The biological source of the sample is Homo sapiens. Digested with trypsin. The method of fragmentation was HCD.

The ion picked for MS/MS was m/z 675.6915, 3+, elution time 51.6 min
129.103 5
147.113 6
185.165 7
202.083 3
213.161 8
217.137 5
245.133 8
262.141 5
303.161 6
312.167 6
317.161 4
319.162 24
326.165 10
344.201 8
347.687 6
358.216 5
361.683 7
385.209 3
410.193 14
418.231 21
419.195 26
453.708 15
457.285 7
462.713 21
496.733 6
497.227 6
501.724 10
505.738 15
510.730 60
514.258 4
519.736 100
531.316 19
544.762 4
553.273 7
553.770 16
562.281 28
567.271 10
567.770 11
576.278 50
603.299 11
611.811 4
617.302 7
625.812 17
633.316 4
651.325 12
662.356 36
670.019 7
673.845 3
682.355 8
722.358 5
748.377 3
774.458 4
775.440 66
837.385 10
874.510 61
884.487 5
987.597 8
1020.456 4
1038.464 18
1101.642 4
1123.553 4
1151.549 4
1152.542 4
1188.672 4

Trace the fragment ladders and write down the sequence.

Precursor m/z 675.6915 at 3+ works out to 2024.053 Da neutral mass.

The y-ion series, read from the C-terminus, with a start of 19.018 (water plus a proton):
y1 147.113: +128.095 = K
y2 262.141: +115.028 = maybe D
y3 319.162: +57.021 = G
y4 418.231: +99.069 = V
y5 531.316: +113.085 = L/I
y6 662.356: +131.040 = M
y7 775.440: +113.084 = L/I
y8 874.510: +99.070 = V
y9 987.597: +113.087 = L/I
y10 1101.642: +114.045 = N
y11 1188.672: +87.030 = S
From the last y ion to the whole peptide (MH+): 836.39 = a gap that this step does not resolve

The b series is read from the N-terminus and starts from a proton (1.007):
b? 514.258: +513.251 = a gap that this step does not resolve
b? 651.325: +137.067 = H
b? 722.358: +71.033 = A
b? 837.385: +115.027 = D
b? 1038.464: +201.079 = a gap (could be N + S, in either order)
b? 1151.549: +113.085 = L/I

What the steps support is [513.251]HADSNLVLMLVG[115.028]K; they leave the rest open. Leu and Ile weigh the same, so both are written L.

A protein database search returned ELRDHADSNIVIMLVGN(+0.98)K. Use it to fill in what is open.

ELRD accounts for the 513.251 gap (calc. 513.255).
N(+0.98) accounts for the 115.028 gap (calc. 115.027).
Its calculated mass is 2024.036 Da, and the precursor gives 2024.053.

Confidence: very high, 99%
Peak annotations: 147.113 y(1) | 262.141 y(2) | 319.162 y(3) | 418.231 y(4) | 531.316 y(5) | 662.356 y(6) | 775.440 y(7) | 874.510 y(8) | 987.597 y(9) | 1101.642 y(10) | 1188.672 y(11) | 514.258 b(4) | 651.325 b(5) | 326.165 b(5)^2 | 722.358 b(6) | 361.683 b(6)^2 | 837.385 b(7) | 419.195 b(7)^2 | 462.713 b(8)^2 | 1038.464 b(9) | 519.736 b(9)^2 | 1151.549 b(10) | 576.278 b(10)^2 | 625.812 b(11)^2 | 682.355 b(12)^2 | 129.103 y(1)-H2O | 633.316 b(5)-H2O | 317.161 b(5)-H2O^2 | 410.193 b(7)-H2O^2 | 453.708 b(8)-H2O^2 | 1020.456 b(9)-H2O | 510.730 b(9)-H2O^2 | 567.271 b(10)-H2O^2 | 567.770 b(10)-NH3^2 | 617.302 b(11)-NH3^2 | 673.845 b(12)-NH3^2 | 1123.553 a(10) | 670.019 parent-NH3^3 | 185.165 internal IV-CO | 202.083 internal SN | 213.161 internal IV | 217.137 internal IM-CO | 245.133 internal IM | 344.201 internal VIM | 358.216 internal IML | 385.209 internal LVGN(+0.98) | 457.285 internal IVIM